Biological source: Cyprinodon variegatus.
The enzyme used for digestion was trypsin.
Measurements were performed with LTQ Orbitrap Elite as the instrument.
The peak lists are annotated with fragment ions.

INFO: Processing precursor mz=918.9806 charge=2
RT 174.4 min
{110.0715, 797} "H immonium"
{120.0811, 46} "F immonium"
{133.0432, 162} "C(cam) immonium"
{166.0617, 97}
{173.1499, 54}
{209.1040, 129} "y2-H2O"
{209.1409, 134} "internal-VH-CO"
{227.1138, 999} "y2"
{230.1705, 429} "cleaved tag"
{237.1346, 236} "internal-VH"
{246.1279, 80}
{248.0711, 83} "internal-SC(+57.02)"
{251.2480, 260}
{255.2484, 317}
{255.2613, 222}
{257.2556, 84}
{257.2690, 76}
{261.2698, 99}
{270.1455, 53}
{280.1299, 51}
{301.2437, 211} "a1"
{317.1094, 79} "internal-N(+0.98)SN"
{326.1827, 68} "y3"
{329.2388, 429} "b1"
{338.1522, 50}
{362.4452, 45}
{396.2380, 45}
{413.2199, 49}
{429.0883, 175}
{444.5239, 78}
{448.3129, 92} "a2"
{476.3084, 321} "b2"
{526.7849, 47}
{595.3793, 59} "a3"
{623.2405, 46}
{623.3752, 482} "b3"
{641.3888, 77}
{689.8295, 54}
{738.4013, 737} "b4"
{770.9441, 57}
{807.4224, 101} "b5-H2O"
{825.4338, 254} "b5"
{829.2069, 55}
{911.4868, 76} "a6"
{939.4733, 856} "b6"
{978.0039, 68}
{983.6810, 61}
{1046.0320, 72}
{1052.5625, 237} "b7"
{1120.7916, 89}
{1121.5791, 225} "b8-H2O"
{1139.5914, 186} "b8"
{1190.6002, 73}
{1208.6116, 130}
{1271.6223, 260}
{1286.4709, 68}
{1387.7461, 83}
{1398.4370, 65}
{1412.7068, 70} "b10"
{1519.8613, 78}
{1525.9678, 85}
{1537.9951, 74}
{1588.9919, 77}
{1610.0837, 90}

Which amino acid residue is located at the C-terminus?
Alanine (A).

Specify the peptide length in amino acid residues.
14 amino acid residues.

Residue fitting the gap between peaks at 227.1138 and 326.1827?
The gap equals 99.0689 and corresponds to valine (V), which has a residue mass of 99.0684.

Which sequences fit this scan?
(+229.16)-VFFN(+0.98)SNLSC(+57.02)IVVHA [0.99]

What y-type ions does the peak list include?
y2 and y3.

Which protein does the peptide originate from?
Histamine N-methyltransferase (A0A3Q2DCM0), residues 278 to 291.